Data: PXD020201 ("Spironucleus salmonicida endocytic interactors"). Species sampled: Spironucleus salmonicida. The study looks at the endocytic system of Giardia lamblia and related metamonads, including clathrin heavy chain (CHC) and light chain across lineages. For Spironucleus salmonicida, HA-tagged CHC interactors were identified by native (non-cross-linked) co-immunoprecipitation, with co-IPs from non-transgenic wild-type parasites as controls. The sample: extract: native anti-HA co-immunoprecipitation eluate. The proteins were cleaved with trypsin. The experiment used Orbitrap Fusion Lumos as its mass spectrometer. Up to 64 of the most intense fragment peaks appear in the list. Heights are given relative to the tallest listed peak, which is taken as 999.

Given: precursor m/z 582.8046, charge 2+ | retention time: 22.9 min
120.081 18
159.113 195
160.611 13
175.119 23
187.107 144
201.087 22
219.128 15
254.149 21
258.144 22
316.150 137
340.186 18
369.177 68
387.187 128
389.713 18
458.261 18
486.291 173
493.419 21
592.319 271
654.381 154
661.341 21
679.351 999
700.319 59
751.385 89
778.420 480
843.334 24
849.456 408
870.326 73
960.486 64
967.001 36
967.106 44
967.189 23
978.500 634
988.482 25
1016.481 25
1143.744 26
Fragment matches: 175.119 (y1), 592.319 (y5), 679.351 (y6), 778.420 (y7), 389.713 (y7²⁺), 849.456 (y8), 978.500 (y9), 187.107 (b2), 316.150 (b3), 387.187 (b4), 661.341 (y6-H2O), 960.486 (y9-H2O), 369.177 (b4-H2O), 159.113 (a2), 201.087 (int EA), 258.144 (int AVS), 120.081 (F immonium)
Interpretation: SVEAVSGNFVR
P(correct): 99%
PTMs: none | Calculated monoisotopic mass: 1163.5935 Da | Precursor error: +1.0 ppm | Share of listed intensity explained: 81% | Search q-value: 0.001 | Species: Spironucleus salmonicida | Precursor neutral mass: 1163.595 Da